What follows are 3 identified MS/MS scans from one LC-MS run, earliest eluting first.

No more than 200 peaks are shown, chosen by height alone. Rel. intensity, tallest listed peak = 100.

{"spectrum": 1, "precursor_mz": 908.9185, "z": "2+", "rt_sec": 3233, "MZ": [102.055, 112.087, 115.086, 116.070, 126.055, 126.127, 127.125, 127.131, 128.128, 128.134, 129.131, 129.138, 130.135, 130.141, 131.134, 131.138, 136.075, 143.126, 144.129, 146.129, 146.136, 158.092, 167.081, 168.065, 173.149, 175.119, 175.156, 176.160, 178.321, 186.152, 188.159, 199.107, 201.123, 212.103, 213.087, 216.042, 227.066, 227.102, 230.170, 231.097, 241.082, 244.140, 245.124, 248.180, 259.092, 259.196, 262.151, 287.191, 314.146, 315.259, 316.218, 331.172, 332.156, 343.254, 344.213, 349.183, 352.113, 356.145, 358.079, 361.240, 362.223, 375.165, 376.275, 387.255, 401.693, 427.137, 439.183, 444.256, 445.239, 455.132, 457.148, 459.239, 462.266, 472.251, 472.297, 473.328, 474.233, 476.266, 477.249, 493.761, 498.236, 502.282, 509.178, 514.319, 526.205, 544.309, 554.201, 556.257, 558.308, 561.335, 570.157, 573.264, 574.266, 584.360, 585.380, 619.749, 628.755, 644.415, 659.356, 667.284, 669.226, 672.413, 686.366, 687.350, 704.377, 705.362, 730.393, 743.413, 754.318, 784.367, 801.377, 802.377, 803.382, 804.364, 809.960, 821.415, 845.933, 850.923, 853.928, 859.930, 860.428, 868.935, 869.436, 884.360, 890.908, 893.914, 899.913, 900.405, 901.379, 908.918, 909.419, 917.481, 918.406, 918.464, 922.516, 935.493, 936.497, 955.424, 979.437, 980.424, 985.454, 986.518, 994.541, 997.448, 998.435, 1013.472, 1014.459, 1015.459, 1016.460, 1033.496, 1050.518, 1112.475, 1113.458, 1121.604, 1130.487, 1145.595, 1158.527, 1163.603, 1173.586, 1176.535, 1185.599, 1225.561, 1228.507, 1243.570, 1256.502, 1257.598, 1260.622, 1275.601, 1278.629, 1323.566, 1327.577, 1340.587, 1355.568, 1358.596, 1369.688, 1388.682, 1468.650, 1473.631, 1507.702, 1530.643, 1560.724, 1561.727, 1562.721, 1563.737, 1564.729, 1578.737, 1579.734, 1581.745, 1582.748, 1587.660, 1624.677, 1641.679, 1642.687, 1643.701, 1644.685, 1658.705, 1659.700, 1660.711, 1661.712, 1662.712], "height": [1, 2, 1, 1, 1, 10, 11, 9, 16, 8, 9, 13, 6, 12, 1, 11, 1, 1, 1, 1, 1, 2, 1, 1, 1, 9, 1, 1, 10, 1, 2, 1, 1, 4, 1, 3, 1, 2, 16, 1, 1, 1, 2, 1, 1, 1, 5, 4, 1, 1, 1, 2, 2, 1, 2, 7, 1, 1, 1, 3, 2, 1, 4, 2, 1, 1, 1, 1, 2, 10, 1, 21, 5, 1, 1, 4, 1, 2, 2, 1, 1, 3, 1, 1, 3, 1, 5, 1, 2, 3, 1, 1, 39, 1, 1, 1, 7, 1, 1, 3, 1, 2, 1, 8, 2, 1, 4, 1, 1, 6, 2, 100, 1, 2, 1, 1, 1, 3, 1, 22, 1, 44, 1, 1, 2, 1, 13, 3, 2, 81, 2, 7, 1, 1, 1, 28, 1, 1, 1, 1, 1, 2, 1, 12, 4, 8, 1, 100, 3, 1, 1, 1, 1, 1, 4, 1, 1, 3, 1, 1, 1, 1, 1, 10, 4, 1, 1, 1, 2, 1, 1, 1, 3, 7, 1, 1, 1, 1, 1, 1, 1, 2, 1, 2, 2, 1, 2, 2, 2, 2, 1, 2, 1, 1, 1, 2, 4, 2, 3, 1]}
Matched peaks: 112.087 (imm R-NH3) | 126.127 (reporter) | 127.125 (reporter) | 127.131 (reporter) | 128.128 (reporter) | 128.134 (reporter) | 129.131 (reporter) | 129.138 (reporter) | 130.135 (reporter) | 130.141 (reporter) | 131.134 (reporter) | 131.138 (reporter) | 136.075 (imm Y) | 158.092 (y1-NH3) | 175.119 (y1) | 201.123 (int(LS)) | 212.103 (int(PN)) | 213.087 (int(DP)) | 216.042 (imm Y(ph)) | 230.170 (intact tag) | 244.140 (y2-H2O) | 245.124 (y2-NH3) | 259.196 (a1) | 262.151 (y2) | 287.191 (b1) | 316.218 (a2) | 331.172 (y3-H2O) | 332.156 (y3-NH3) | 344.213 (b2) | 349.183 (y3) | 358.079 (int(NY(+79.97))) | 444.256 (y4-H2O) | 445.239 (y4-NH3) | 455.132 (int(PNY(+79.97))) | 457.148 (int(NY(+79.97)V)) | 459.239 (b3) | 462.266 (y4) | 544.309 (y5-NH3) | 554.201 (int(PNY(+79.97)V)) | 556.257 (b4-H2O) | 561.335 (y5) | 570.157 (int(DPNY(+79.97))) | 574.266 (b4) | 659.356 (a5) | 667.284 (int(PNY(+79.97)VL)) | 687.350 (b5) | 754.318 (int(PNY(+79.97)VLS)) | 784.367 (b6-H2O) | 802.377 (b6) | 803.382 (b6 M+1) | 804.364 (y6) | 859.930 (precursor-H3PO4 2+) | 860.428 (precursor-H3PO4 2+ M+1) | 899.913 (precursor-H2O 2+) | 901.379 (y7-NH3) | 908.918 (precursor 2+) | 909.419 (precursor 2+ M+1) | 918.406 (y7) | 997.448 (y8-H2O) | 998.435 (y8-NH3) | 1013.472 (b8) | 1015.459 (y8) | 1016.460 (y8 M+1) | 1112.475 (y9-H2O) | 1113.458 (y9-NH3) | 1130.487 (y9) | 1225.561 (y10-H2O) | 1228.507 (a9) | 1243.570 (y10) | 1256.502 (b9) | 1327.577 (a10) | 1340.587 (y11-H2O) | 1355.568 (b10) | 1358.596 (y11) | 1468.650 (b11) | 1473.631 (y12) | 1530.643 (y13)
Suggested sequence: (+229.16)-GGDDLDPNY(+79.97)VLSSR
Confidence: firm, 99%
Other possibilities: none found

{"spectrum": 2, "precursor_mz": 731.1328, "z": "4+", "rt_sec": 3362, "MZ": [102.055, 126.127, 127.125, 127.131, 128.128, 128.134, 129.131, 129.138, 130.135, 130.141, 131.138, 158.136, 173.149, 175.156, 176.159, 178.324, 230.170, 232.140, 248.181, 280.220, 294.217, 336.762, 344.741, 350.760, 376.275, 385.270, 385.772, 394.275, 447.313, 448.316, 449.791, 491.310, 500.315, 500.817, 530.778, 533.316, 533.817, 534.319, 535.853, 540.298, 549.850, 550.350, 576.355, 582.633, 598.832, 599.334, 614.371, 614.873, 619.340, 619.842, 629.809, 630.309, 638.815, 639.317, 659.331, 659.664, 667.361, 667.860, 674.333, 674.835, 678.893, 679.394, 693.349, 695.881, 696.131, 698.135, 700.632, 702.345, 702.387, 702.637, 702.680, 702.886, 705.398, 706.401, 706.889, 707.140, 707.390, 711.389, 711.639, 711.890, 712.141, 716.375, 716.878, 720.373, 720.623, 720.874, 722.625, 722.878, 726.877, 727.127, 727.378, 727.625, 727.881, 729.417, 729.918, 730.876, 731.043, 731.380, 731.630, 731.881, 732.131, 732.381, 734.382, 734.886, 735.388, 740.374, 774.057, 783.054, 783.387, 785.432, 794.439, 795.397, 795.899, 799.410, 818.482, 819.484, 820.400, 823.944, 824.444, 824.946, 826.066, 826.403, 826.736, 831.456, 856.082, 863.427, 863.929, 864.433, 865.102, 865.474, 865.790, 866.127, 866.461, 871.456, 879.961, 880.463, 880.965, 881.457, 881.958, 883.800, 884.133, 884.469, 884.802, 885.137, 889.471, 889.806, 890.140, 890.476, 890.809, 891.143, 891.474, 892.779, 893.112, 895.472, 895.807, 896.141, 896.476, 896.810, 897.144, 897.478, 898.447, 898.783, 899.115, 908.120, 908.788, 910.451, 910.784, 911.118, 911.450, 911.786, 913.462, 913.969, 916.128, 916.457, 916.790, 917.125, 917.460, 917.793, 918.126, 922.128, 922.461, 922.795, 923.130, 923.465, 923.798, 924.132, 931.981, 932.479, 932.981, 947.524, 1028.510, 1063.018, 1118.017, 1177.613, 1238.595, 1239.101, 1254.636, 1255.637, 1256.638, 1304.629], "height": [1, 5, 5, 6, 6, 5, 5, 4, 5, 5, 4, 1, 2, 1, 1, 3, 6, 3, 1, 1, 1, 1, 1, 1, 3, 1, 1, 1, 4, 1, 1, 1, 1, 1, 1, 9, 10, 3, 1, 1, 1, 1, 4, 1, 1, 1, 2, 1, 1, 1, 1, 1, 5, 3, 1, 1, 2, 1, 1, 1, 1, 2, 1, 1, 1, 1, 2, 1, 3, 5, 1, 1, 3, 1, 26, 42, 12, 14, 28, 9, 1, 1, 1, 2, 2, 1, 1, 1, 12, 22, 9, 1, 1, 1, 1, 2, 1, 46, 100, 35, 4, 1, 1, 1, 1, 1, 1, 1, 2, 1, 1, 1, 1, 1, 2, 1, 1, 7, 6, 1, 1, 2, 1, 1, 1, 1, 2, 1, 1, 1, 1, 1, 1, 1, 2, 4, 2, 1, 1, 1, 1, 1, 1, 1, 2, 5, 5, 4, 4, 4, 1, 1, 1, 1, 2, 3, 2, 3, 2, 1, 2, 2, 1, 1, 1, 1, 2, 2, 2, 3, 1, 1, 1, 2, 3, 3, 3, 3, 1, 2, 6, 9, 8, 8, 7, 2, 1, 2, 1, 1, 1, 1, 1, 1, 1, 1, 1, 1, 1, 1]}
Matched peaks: 102.055 (imm E) | 126.127 (reporter) | 127.125 (reporter) | 127.131 (reporter) | 128.128 (reporter) | 128.134 (reporter) | 129.131 (reporter) | 129.138 (reporter) | 130.135 (reporter) | 130.141 (reporter) | 131.138 (reporter) | 230.170 (intact tag) | 344.741 (b2 2+) | 376.275 (y1) | 447.313 (y2) | 448.316 (y2 M+1) | 530.778 (b4 2+) | 576.355 (y3) | 629.809 (b6-H2O 2+) | 630.309 (b6-H2O 2+ M+1) | 638.815 (b6 2+) | 639.317 (b6 2+ M+1) | 667.361 (y9 2+) | 667.860 (y9 2+ M+1) | 674.333 (b7 2+) | 674.835 (b7 2+ M+1) | 705.398 (y4) | 706.401 (y4 M+1) | 722.878 (y10-NH3 2+) | 726.877 (precursor-NH3 4+) | 727.127 (precursor-NH3 4+ M+1) | 727.378 (precursor-NH3 4+ M+2) | 727.625 (precursor-NH3 4+ M+3) | 818.482 (y5) | 819.484 (y5 M+1) | 947.524 (y6) | 1177.613 (y8)
Suggested sequence: (+229.16)-TK(+229.16)Y(+79.97)ETDAIQRTEELEEAK(+229.16)
Confidence: good, 90%
Other possibilities: none found

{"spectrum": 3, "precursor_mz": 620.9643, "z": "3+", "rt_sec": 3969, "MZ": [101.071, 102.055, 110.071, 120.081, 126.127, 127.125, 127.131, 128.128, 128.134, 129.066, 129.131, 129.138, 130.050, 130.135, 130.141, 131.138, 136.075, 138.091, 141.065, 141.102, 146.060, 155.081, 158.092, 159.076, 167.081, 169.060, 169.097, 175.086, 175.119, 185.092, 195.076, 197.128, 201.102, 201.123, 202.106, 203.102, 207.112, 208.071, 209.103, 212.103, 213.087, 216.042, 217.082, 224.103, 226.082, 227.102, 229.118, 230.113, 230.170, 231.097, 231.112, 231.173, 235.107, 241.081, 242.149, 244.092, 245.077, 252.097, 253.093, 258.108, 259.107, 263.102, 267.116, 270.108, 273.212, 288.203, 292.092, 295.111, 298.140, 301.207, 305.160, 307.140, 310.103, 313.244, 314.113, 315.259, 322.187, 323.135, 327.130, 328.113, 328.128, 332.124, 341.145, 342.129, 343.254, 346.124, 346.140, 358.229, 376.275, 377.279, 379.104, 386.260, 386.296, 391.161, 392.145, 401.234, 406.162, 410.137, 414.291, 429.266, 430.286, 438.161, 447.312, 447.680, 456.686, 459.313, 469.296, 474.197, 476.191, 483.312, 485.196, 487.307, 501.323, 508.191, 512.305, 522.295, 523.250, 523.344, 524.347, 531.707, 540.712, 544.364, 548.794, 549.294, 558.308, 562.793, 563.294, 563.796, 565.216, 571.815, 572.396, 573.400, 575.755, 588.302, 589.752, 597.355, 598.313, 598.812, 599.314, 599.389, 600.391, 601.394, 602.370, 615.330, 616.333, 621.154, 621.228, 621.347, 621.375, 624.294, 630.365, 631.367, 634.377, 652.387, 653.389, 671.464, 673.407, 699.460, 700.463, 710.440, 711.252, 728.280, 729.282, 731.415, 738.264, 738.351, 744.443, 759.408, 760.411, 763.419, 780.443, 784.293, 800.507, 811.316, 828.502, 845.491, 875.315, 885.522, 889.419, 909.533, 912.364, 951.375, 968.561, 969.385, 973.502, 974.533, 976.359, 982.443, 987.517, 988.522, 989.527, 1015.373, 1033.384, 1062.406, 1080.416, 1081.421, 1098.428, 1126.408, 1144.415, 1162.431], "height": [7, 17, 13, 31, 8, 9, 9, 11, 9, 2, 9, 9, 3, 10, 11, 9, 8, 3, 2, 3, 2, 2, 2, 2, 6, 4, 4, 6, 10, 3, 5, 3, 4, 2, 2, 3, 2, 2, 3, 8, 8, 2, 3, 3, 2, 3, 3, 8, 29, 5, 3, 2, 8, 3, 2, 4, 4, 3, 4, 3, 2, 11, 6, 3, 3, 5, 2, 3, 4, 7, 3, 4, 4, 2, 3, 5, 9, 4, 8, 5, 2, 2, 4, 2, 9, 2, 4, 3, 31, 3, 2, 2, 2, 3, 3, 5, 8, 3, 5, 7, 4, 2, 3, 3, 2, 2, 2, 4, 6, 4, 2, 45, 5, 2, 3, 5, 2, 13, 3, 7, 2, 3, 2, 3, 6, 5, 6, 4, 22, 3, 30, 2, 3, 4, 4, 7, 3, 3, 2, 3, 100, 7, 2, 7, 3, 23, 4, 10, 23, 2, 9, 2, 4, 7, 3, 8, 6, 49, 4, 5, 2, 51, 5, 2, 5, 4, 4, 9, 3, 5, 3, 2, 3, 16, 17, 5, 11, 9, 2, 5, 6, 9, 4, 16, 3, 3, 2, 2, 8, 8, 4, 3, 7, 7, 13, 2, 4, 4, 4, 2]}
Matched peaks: 102.055 (imm E) | 120.081 (imm F) | 126.127 (reporter) | 127.125 (reporter) | 127.131 (reporter) | 128.128 (reporter) | 128.134 (reporter) | 129.131 (reporter) | 129.138 (reporter) | 130.135 (reporter) | 130.141 (reporter) | 131.138 (reporter) | 136.075 (imm Y) | 141.065 (int(GT-H2O)) | 158.092 (y1-NH3) | 159.076 (int(GT)) | 175.119 (y1) | 201.123 (int(VE-CO)) | 216.042 (imm Y(ph)) | 229.118 (int(VE)) | 230.170 (intact tag) | 231.173 (intact tag M+1) | 305.160 (y2-NH3) | 315.259 (a1) | 322.187 (y2) | 343.254 (b1) | 406.162 (y5-CH4SO 2+) | 430.286 (b2) | 438.161 (y5 2+) | 459.313 (a3) | 469.296 (b3-H2O) | 487.307 (b3) | 508.191 (y7-H2O 2+) | 565.216 (y3) | 572.396 (a4) | 573.400 (a4 M+1) | 588.302 (precursor-H3PO4 3+) | 600.391 (b4) | 601.394 (b4 M+1) | 671.464 (a5) | 699.460 (b5) | 700.463 (b5 M+1) | 711.252 (y4-NH3) | 728.280 (y4) | 729.282 (y4 M+1) | 800.507 (a6) | 811.316 (y5-CH4SO) | 828.502 (b6) | 875.315 (y5) | 885.522 (b7) | 912.364 (y6-CH4SO) | 968.561 (b8-H2O) | 969.385 (y7-CH4SO) | 976.359 (y6) | 1015.373 (y7-H2O) | 1033.384 (y7) | 1098.428 (y8-CH4SO) | 1144.415 (y8-H2O) | 1162.431 (y8)
Suggested sequence: (+229.16)-ISGLVEGTM(+15.99)YY(+79.97)FR
Confidence: firm, 98%
Other possibilities: none found

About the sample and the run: Organism of origin: Mus musculus. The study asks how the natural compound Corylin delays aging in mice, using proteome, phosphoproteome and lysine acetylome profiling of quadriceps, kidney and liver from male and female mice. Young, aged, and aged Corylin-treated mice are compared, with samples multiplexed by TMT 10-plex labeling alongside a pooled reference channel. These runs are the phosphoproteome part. The digest was prepared with trypsin. The spectra were recorded on Orbitrap Fusion Lumos.